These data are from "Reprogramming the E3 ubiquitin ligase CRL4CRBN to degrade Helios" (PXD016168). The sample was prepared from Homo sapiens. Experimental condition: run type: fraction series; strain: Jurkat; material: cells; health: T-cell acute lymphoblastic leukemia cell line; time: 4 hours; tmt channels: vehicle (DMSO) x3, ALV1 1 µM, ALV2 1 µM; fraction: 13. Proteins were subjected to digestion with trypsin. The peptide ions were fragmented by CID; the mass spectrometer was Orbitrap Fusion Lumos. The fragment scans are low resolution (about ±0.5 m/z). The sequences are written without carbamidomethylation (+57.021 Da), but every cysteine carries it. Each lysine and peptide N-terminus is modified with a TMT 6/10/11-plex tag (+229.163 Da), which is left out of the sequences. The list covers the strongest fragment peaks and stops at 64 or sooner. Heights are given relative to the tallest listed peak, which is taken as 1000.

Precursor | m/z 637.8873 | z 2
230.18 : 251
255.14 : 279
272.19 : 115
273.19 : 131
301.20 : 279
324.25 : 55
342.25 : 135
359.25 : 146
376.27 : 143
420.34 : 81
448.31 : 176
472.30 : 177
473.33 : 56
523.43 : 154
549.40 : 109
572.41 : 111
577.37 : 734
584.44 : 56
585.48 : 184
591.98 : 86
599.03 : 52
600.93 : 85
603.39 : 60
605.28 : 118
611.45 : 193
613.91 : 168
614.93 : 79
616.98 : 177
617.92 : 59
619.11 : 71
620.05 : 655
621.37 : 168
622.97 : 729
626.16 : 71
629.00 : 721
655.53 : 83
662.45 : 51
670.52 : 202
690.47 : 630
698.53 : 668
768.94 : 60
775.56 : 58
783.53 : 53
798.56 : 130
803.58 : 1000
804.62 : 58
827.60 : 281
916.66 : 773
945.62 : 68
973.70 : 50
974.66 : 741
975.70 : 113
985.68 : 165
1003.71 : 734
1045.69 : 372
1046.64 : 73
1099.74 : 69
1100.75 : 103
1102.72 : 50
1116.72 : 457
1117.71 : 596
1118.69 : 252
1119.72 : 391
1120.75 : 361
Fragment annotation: y2 +PR (272.19) | y3 +S (359.25) | y4 +L (472.30) | y5 +I (585.48) | y6 +L (698.53) | y7 +E (827.60) | y8 +F (974.66) | b1 +A (301.20) | b2 +F (448.31) | b3 +E (577.37) | b4 +L (690.47) | b5 +I (803.58) | b6 +L (916.66) | b7 +S (1003.71) | b8 +P (1100.75) | y2-NH3 (255.14) | y3-NH3 (342.25) | b7-H2O (985.68) | a1 (273.19) | a2 (420.34) | a3 (549.40) | a4 (662.45) | a5 (775.56) | parent-H2O++ (629.00) | y4 isotope (473.33) | b5 isotope (804.62) | y8 isotope (975.70)
Candidates:
1. AFELILSPR	0.99
Modified residues: only the fixed ones
Calculated monoisotopic mass: 1273.7597 Da
Explained intensity: 56%
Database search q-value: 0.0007
Organism: Homo sapiens
Neutral mass: 1273.760 Da
Residues whose order the peaks leave open: none